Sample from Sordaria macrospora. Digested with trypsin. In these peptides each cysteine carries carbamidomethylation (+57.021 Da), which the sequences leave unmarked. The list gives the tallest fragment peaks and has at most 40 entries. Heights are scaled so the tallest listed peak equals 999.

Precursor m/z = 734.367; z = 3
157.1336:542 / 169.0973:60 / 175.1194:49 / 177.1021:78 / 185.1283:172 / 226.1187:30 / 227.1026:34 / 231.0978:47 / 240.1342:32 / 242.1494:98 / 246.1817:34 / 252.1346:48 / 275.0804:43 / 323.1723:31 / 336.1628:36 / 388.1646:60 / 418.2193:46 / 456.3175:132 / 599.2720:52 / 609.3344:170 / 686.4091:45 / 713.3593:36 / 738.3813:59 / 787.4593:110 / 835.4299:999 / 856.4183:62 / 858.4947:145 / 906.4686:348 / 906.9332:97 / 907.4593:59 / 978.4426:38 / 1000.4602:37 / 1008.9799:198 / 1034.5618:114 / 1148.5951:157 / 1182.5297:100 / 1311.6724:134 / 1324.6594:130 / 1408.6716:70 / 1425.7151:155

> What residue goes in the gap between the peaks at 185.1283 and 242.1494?
The spacing of 57.0211 matches glycine (G), whose residue mass is 57.0215.

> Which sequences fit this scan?
* AIGFNCLNYNKAPEGTLYR, probability 0.99

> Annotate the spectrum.
157.1336  a2
169.0973  int AP
175.1194  y1
185.1283  b2
227.1026  int PE
242.1494  b3
275.0804  int NC
388.1646  int NCL
418.2193  y7++
609.3344  y5
713.3593  y12++
738.3813  y6
835.4299  y7
906.4686  y8
906.9332  y15++
1000.4602  y17-NH3++
1008.9799  y17++
1034.5618  y9
1148.5951  y10
1311.6724  y11
1408.6716  y12-NH3
1425.7151  y12

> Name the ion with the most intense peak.
The signal at m/z 835.4299 corresponds to y7, namely the last 7 residues (PEGTLYR), charge 1+.